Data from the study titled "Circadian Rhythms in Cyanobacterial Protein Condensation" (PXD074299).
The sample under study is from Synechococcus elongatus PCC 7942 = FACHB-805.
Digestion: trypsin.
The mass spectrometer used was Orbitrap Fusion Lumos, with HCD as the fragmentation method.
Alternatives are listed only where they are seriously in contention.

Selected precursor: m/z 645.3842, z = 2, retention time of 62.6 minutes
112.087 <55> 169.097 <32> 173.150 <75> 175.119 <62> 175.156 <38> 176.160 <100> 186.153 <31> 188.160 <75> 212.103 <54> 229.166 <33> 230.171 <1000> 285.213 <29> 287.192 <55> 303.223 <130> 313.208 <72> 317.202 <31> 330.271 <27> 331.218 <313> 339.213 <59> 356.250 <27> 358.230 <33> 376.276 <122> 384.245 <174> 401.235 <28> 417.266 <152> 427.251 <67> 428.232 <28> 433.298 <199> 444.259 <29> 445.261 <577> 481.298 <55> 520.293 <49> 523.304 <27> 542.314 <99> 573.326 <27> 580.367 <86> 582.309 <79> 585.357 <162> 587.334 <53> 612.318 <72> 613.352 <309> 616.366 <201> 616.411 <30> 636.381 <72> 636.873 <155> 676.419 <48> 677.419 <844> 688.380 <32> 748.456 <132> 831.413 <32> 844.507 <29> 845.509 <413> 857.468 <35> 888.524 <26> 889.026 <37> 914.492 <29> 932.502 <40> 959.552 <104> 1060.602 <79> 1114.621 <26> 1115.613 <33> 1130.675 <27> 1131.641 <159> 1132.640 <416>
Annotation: y1 376.276; y2 433.298; y3 580.367; y4 677.419; y4++ 339.213; y5 748.456; y6 845.509; y7 959.552; b1 331.218; b2 445.261; b3 542.314; b4 613.352; b6 857.468; b7 914.492; b2-H2O 427.251; b2-NH3 428.232; a1 303.223; a2 417.266; a4 585.357; p-H2O++ 636.381; p-NH3++ 636.873; internal PA 169.097; internal NP 212.103; tag ion 230.171
First choice: [+229.1629]-TNPAPFGK[+229.1629] [0.99]
Mods: a TMT 6/10/11-plex tag on the N-terminus and a TMT 6/10/11-plex tag on K8
Precursor error: -0.5 ppm
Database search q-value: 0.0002
Source protein: Phycobiliprotein ApcE (apcE, P28035)
Position in protein: 477-484
Order not fixed by the main ion series: none